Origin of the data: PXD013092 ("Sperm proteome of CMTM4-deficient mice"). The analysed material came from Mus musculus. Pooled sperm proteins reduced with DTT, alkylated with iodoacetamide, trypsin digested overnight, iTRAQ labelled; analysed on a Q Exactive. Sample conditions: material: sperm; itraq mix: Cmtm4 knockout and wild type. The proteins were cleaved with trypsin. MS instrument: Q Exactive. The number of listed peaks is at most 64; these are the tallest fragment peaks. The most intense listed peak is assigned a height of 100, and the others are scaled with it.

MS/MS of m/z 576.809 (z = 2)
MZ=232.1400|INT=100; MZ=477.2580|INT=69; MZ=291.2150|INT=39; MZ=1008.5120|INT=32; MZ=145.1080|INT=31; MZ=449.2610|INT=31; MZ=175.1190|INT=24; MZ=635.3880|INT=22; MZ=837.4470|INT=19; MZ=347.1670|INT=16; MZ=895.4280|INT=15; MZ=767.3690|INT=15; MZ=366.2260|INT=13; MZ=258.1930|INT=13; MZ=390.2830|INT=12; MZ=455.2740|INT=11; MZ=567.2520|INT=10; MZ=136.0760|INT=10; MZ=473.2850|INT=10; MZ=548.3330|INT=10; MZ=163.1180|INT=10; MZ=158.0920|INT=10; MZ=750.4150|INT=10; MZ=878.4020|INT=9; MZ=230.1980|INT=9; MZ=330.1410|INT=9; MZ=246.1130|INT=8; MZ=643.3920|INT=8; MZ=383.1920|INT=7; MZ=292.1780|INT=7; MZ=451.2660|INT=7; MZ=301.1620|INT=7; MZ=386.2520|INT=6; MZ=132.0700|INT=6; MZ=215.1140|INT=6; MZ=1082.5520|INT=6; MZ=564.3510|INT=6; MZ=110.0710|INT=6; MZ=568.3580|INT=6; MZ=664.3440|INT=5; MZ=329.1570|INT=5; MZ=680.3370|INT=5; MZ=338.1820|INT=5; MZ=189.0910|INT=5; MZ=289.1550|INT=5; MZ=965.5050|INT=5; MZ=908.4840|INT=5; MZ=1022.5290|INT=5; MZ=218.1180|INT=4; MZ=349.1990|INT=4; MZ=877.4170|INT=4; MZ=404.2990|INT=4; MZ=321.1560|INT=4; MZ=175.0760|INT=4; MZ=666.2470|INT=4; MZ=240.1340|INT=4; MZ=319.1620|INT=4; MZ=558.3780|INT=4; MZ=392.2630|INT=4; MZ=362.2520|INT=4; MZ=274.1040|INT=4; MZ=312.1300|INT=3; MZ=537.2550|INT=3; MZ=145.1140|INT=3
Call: (itraq4)-LQSLGYN(deam)GR 99%
PTMs: an iTRAQ 4-plex tag on the N-terminus and deamidation on N7
Intensity explained: 44%
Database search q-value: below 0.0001
Source protein: Speriolin (Spatc1, Q148B6)
Protein positions: 400-408
Protein's organism: Mus musculus
Residues whose order the peaks leave open: none
Fragment assignments:
175.1190,y1
232.1400,y2
347.1670,y3
567.2520,y5
680.3370,y6
767.3690,y7
895.4280,y8
258.1930,b1
386.2520,b2
473.2850,b3
643.3920,b5
158.0920,y1-NH3
215.1140,y2-NH3
329.1570,y3-H2O
330.1410,y3-NH3
877.4170,y8-H2O
878.4020,y8-NH3
455.2740,b3-H2O
568.3580,b4-H2O
230.1980,a1
136.0760,immonium Y
145.1080,intact tag